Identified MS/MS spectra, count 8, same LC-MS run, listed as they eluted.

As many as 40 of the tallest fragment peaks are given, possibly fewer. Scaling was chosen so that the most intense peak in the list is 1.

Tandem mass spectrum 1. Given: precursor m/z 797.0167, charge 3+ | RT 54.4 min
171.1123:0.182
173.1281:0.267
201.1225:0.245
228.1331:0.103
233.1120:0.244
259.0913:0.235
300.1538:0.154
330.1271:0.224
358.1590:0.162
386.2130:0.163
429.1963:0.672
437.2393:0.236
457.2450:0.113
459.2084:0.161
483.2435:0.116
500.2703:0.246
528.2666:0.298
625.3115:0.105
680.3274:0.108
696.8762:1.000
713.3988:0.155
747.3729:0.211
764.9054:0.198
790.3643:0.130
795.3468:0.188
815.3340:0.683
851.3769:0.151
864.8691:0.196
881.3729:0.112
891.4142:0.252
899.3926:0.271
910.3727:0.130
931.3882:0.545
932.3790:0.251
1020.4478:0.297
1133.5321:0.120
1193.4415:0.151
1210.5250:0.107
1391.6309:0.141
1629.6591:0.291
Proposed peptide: VAEEVPPLEGGEDDASRM(ox)EEVD
Chance of being right: 90%
Chemical formula: C97H153N25O43S; Intensity explained: 35%; Stretches of unproven order: V1-A2, P7-E20, V21-D22
Marked peaks:
171.1123:0.182 [b2+]
173.1281:0.267 [?]
201.1225:0.245 [?]
228.1331:0.103 [?]
233.1120:0.244 [y2+]
259.0913:0.235 [?]
300.1538:0.154 [b3+]
330.1271:0.224 [int(AEE)]
358.1590:0.162 [int(EEV)]
386.2130:0.163 [?]
429.1963:0.672 [b4+]
437.2393:0.236 [int(PPLE)]
457.2450:0.113 [?]
459.2084:0.161 [?]
483.2435:0.116 [?]
500.2703:0.246 [a5+]
528.2666:0.298 [b5+]
625.3115:0.105 [b6+]
680.3274:0.108 [?]
696.8762:1.000 [?]
713.3988:0.155 [?]
747.3729:0.211 [?]
764.9054:0.198 [?]
790.3643:0.130 [?]
795.3468:0.188 [?]
815.3340:0.683 [?]
851.3769:0.151 [?]
864.8691:0.196 [?]
881.3729:0.112 [?]
891.4142:0.252 [?]
899.3926:0.271 [y17-CH4SO++]
910.3727:0.130 [?]
931.3882:0.545 [y17++]
932.3790:0.251 [?]
1020.4478:0.297 [?]
1133.5321:0.120 [?]
1193.4415:0.151 [?]
1210.5250:0.107 [?]
1391.6309:0.141 [?]
1629.6591:0.291 [?]

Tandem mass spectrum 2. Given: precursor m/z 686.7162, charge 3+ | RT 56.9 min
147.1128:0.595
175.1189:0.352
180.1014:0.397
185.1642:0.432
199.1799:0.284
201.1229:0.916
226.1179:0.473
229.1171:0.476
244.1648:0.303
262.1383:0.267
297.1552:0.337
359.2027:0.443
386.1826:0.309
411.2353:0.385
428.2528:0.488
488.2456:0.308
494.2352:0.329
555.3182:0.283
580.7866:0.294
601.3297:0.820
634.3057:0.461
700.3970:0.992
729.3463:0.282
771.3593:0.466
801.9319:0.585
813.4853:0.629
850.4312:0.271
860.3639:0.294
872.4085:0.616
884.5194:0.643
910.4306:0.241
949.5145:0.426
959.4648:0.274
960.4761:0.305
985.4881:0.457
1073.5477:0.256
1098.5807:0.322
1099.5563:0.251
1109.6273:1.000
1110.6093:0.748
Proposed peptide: VDLKPPNNAPQAIVIEPSR
Chance of being right: 99%
Chemical formula: C91H152N26O28; Intensity explained: 40%; Stretches of unproven order: V1-K4, P5-A9, P10-Q11, P17-S18
Marked peaks:
147.1128:0.595 [?]
175.1189:0.352 [y1+]
180.1014:0.397 [?]
185.1642:0.432 [?]
199.1799:0.284 [?]
201.1229:0.916 [?]
226.1179:0.473 [?]
229.1171:0.476 [?]
244.1648:0.303 [?]
262.1383:0.267 [?]
297.1552:0.337 [int(APQ)]
359.2027:0.443 [y3+]
386.1826:0.309 [?]
411.2353:0.385 [?]
428.2528:0.488 [?]
488.2456:0.308 [y4+]
494.2352:0.329 [int(PPNNA)]
555.3182:0.283 [y10++]
580.7866:0.294 [?]
601.3297:0.820 [y5+]
634.3057:0.461 [?]
700.3970:0.992 [y6+]
729.3463:0.282 [?]
771.3593:0.466 [?]
801.9319:0.585 [y15++]
813.4853:0.629 [y7+]
850.4312:0.271 [?]
860.3639:0.294 [?]
872.4085:0.616 [?]
884.5194:0.643 [y8+]
910.4306:0.241 [?]
949.5145:0.426 [b9+]
959.4648:0.274 [?]
960.4761:0.305 [?]
985.4881:0.457 [?]
1073.5477:0.256 [?]
1098.5807:0.322 [?]
1099.5563:0.251 [?]
1109.6273:1.000 [y10+]
1110.6093:0.748 [?]
Probable second peptide in the scan: DLEKDQMVLLTHGDSIDK, charge 3, m/z 686.34; its peaks: y1+ 147.1128, b2+ 229.1171, y2+ 262.1383, y6+ 634.3057, y7+ 771.3593, y8+ 872.4085, y9+ 985.4881, y10+ 1098.5807

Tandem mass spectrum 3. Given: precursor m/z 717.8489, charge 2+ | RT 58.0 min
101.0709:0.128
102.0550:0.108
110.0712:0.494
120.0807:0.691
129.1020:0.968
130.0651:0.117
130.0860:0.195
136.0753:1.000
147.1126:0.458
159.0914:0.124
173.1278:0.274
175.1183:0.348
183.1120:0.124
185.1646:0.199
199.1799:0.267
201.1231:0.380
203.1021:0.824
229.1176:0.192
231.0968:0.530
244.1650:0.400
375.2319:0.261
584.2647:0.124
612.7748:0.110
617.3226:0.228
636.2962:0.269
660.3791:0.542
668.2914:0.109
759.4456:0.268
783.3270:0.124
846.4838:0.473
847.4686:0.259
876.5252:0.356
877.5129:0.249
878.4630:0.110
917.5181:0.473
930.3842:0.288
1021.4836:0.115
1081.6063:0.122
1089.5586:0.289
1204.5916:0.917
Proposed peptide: TEDGDASVWVVTR
Chance of being right: 99%
Chemical formula: C61H95N17O23; Intensity explained: 38%; Stretches of unproven order: T1-E2, G4-D5, W9-V10, V11-T12
Marked peaks:
101.0709:0.128 [?]
102.0550:0.108 [imm. E]
110.0712:0.494 [?]
120.0807:0.691 [?]
129.1020:0.968 [?]
130.0651:0.117 [?]
130.0860:0.195 [?]
136.0753:1.000 [?]
147.1126:0.458 [?]
159.0914:0.124 [imm. W]
173.1278:0.274 [?]
175.1183:0.348 [y1+]
183.1120:0.124 [?]
185.1646:0.199 [?]
199.1799:0.267 [?]
201.1231:0.380 [?]
203.1021:0.824 [a2+]
229.1176:0.192 [?]
231.0968:0.530 [b2+]
244.1650:0.400 [?]
375.2319:0.261 [y3+]
584.2647:0.124 [?]
612.7748:0.110 [?]
617.3226:0.228 [?]
636.2962:0.269 [?]
660.3791:0.542 [y5+]
668.2914:0.109 [?]
759.4456:0.268 [y6+]
783.3270:0.124 [?]
846.4838:0.473 [y7+]
847.4686:0.259 [?]
876.5252:0.356 [?]
877.5129:0.249 [?]
878.4630:0.110 [?]
917.5181:0.473 [y8+]
930.3842:0.288 [?]
1021.4836:0.115 [?]
1081.6063:0.122 [?]
1089.5586:0.289 [y10+]
1204.5916:0.917 [y11+]

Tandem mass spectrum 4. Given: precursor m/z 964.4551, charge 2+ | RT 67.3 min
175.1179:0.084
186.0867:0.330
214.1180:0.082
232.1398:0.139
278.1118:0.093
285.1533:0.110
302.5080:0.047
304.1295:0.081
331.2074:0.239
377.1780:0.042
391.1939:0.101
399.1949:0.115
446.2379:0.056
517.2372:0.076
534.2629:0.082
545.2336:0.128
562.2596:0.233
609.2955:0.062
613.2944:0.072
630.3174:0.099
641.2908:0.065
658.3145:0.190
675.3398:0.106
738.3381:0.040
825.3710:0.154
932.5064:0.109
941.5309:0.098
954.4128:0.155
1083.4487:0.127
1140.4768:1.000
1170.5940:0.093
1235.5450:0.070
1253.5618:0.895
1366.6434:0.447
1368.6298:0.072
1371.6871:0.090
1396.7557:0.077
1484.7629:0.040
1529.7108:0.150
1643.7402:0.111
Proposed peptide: ANVNYILGEESEYDVGR
Chance of being right: 99%
Chemical formula: C83H126N22O31; Intensity explained: 84%; Stretches of unproven order: A1-N2
Marked peaks:
175.1179:0.084 [y1+]
186.0867:0.330 [b2+]
214.1180:0.082 [int(NV)]
232.1398:0.139 [y2+]
278.1118:0.093 [int(NY)]
285.1533:0.110 [b3+]
302.5080:0.047 [?]
304.1295:0.081 [?]
331.2074:0.239 [y3+]
377.1780:0.042 [int(VNY)]
391.1939:0.101 [int(NYI)]
399.1949:0.115 [b4+]
446.2379:0.056 [y4+]
517.2372:0.076 [?]
534.2629:0.082 [a5+]
545.2336:0.128 [b5-NH3+]
562.2596:0.233 [b5+]
609.2955:0.062 [y5+]
613.2944:0.072 [?]
630.3174:0.099 [?]
641.2908:0.065 [?]
658.3145:0.190 [b6-NH3+]
675.3398:0.106 [b6+]
738.3381:0.040 [y6+]
825.3710:0.154 [y7+]
932.5064:0.109 [?]
941.5309:0.098 [?]
954.4128:0.155 [y8+]
1083.4487:0.127 [y9+]
1140.4768:1.000 [y10+]
1170.5940:0.093 [?]
1235.5450:0.070 [y11-H2O+]
1253.5618:0.895 [y11+]
1366.6434:0.447 [y12+]
1368.6298:0.072 [?]
1371.6871:0.090 [?]
1396.7557:0.077 [?]
1484.7629:0.040 [?]
1529.7108:0.150 [y13+]
1643.7402:0.111 [y14+]

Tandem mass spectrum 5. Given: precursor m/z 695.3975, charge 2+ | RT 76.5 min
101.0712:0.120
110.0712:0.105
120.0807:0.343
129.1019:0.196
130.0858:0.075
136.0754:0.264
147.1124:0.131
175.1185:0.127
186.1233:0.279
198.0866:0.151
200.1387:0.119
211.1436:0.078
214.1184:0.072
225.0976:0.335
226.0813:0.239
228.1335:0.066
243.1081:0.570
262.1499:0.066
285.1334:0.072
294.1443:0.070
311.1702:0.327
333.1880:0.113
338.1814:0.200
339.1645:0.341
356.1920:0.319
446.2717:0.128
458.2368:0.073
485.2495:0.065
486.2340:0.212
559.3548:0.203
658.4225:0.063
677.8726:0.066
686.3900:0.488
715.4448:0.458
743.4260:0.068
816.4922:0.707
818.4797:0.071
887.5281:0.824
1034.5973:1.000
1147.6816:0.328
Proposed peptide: QNIFATGVILASR
Chance of being right: 99%
Chemical formula: C62H104N18O18; Intensity explained: 78%; Stretches of unproven order: Q1-N2
Marked peaks:
101.0712:0.120 [a1+]
110.0712:0.105 [?]
120.0807:0.343 [imm. F]
129.1019:0.196 [?]
130.0858:0.075 [?]
136.0754:0.264 [?]
147.1124:0.131 [?]
175.1185:0.127 [y1+]
186.1233:0.279 [?]
198.0866:0.151 [?]
200.1387:0.119 [int(NI-CO)]
211.1436:0.078 [?]
214.1184:0.072 [?]
225.0976:0.335 [b2-H2O+]
226.0813:0.239 [b2-NH3+]
228.1335:0.066 [int(NI)]
243.1081:0.570 [b2+]
262.1499:0.066 [y2+]
285.1334:0.072 [?]
294.1443:0.070 [?]
311.1702:0.327 [?]
333.1880:0.113 [y3+]
338.1814:0.200 [b3-H2O+]
339.1645:0.341 [b3-NH3+]
356.1920:0.319 [b3+]
446.2717:0.128 [y4+]
458.2368:0.073 [?]
485.2495:0.065 [b4-H2O+]
486.2340:0.212 [b4-NH3+]
559.3548:0.203 [y5+]
658.4225:0.063 [y6+]
677.8726:0.066 [?]
686.3900:0.488 [precursor-H2O++]
715.4448:0.458 [y7+]
743.4260:0.068 [?]
816.4922:0.707 [y8+]
818.4797:0.071 [?]
887.5281:0.824 [y9+]
1034.5973:1.000 [y10+]
1147.6816:0.328 [y11+]

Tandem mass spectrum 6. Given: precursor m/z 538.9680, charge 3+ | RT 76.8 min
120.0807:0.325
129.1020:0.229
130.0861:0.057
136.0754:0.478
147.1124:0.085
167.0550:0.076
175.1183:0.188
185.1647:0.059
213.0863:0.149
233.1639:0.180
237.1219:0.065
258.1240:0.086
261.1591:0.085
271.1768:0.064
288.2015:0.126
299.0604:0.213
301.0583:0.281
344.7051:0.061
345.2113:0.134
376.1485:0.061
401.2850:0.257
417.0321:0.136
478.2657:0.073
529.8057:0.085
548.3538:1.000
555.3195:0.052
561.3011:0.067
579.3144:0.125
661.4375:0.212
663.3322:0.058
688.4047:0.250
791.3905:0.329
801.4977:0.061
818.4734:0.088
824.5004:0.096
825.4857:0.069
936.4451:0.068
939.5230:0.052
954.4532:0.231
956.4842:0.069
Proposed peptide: KVSYTPDYIFLLR
Chance of being right: 99%
Chemical formula: C78H119N17O20; Intensity explained: 65%; Stretches of unproven order: K1-Y4
Marked peaks:
120.0807:0.325 [imm. F]
129.1020:0.229 [?]
130.0861:0.057 [?]
136.0754:0.478 [imm. Y]
147.1124:0.085 [?]
167.0550:0.076 [?]
175.1183:0.188 [y1+]
185.1647:0.059 [?]
213.0863:0.149 [int(PD)]
233.1639:0.180 [int(IF-CO)]
237.1219:0.065 [?]
258.1240:0.086 [?]
261.1591:0.085 [int(IF)]
271.1768:0.064 [y2-NH3+]
288.2015:0.126 [y2+]
299.0604:0.213 [?]
301.0583:0.281 [?]
344.7051:0.061 [?]
345.2113:0.134 [?]
376.1485:0.061 [int(PDY)]
401.2850:0.257 [y3+]
417.0321:0.136 [?]
478.2657:0.073 [b4+]
529.8057:0.085 [?]
548.3538:1.000 [y4+]
555.3195:0.052 [?]
561.3011:0.067 [b5-H2O+]
579.3144:0.125 [b5+]
661.4375:0.212 [y5+]
663.3322:0.058 [?]
688.4047:0.250 [?]
791.3905:0.329 [b7+]
801.4977:0.061 [?]
818.4734:0.088 [?]
824.5004:0.096 [y6+]
825.4857:0.069 [?]
936.4451:0.068 [b8-H2O+]
939.5230:0.052 [y7+]
954.4532:0.231 [b8+]
956.4842:0.069 [?]

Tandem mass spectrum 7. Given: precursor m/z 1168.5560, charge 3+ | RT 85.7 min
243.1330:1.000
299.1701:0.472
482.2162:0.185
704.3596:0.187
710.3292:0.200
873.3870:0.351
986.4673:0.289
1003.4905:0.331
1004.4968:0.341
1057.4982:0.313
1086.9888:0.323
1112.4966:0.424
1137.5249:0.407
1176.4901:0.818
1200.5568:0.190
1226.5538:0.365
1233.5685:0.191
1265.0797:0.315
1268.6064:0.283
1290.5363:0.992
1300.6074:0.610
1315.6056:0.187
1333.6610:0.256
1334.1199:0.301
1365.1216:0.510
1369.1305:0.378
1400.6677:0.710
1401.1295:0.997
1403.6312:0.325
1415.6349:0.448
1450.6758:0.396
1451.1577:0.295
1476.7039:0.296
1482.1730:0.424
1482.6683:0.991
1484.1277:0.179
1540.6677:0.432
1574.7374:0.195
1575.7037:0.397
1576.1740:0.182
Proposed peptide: LELGQYAEAEQVYQDLLHINPENTSYYM(ox)R
Chance of being right: 90%
Chemical formula: C155H231N39O52S; Intensity explained: 58%; Stretches of unproven order: L1-E2, G4-Q5, Q11-V12, Y13-L17, P21-R29
Marked peaks:
243.1330:1.000 [b2+]
299.1701:0.472 [int(LGQ)]
482.2162:0.185 [?]
704.3596:0.187 [b6+]
710.3292:0.200 [?]
873.3870:0.351 [?]
986.4673:0.289 [?]
1003.4905:0.331 [?]
1004.4968:0.341 [?]
1057.4982:0.313 [?]
1086.9888:0.323 [y17++]
1112.4966:0.424 [y9-CH4SO+]
1137.5249:0.407 [?]
1176.4901:0.818 [y9+]
1200.5568:0.190 [y19++]
1226.5538:0.365 [?]
1233.5685:0.191 [?]
1265.0797:0.315 [y20++]
1268.6064:0.283 [b22-H2O++]
1290.5363:0.992 [y10+]
1300.6074:0.610 [y21++]
1315.6056:0.187 [?]
1333.6610:0.256 [?]
1334.1199:0.301 [?]
1365.1216:0.510 [y22++]
1369.1305:0.378 [?]
1400.6677:0.710 [y23++]
1401.1295:0.997 [?]
1403.6312:0.325 [y11+]
1415.6349:0.448 [?]
1450.6758:0.396 [?]
1451.1577:0.295 [?]
1476.7039:0.296 [b13-H2O+]
1482.1730:0.424 [y24++]
1482.6683:0.991 [y24++ isotope]
1484.1277:0.179 [?]
1540.6677:0.432 [y12+]
1574.7374:0.195 [y26++]
1575.7037:0.397 [?]
1576.1740:0.182 [?]

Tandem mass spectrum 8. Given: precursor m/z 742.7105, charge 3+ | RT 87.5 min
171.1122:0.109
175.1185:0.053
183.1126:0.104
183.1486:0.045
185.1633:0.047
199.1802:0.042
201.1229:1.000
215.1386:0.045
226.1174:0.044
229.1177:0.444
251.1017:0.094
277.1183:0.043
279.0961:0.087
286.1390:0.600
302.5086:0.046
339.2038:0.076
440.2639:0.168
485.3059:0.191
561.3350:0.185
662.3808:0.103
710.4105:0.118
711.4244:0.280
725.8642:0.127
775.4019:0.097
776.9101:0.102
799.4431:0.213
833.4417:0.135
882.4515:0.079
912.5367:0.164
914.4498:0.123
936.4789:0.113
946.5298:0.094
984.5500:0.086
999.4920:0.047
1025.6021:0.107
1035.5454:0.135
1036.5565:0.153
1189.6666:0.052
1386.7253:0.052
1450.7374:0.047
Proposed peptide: DLGLDYVDM(ox)YLIHTPFAVK
Chance of being right: 99%
Chemical formula: C104H156N22O30S; Intensity explained: 63%; Stretches of unproven order: D1-L2, D5-Y6, D8-Y10, P15-K19
Marked peaks:
171.1122:0.109 [int(LG)]
175.1185:0.053 [?]
183.1126:0.104 [?]
183.1486:0.045 [?]
185.1633:0.047 [?]
199.1802:0.042 [?]
201.1229:1.000 [a2+]
215.1386:0.045 [?]
226.1174:0.044 [?]
229.1177:0.444 [b2+]
251.1017:0.094 [int(DY-CO)]
277.1183:0.043 [?]
279.0961:0.087 [int(DY)]
286.1390:0.600 [b3+]
302.5086:0.046 [?]
339.2038:0.076 [?]
440.2639:0.168 [?]
485.3059:0.191 [?]
561.3350:0.185 [y5+]
662.3808:0.103 [y6+]
710.4105:0.118 [?]
711.4244:0.280 [?]
725.8642:0.127 [y12++]
775.4019:0.097 [y13++]
776.9101:0.102 [?]
799.4431:0.213 [y7+]
833.4417:0.135 [?]
882.4515:0.079 [y15-CH4SO++]
912.5367:0.164 [y8+]
914.4498:0.123 [y15++]
936.4789:0.113 [?]
946.5298:0.094 [?]
984.5500:0.086 [?]
999.4920:0.047 [y17++]
1025.6021:0.107 [y9+]
1035.5454:0.135 [?]
1036.5565:0.153 [?]
1189.6666:0.052 [?]
1386.7253:0.052 [y12-CH4SO+]
1450.7374:0.047 [y12+]

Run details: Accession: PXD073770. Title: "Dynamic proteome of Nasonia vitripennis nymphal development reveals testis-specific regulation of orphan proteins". This one is from Nasonia vitripennis. Digested with trypsin. MS used: Q Exactive HF.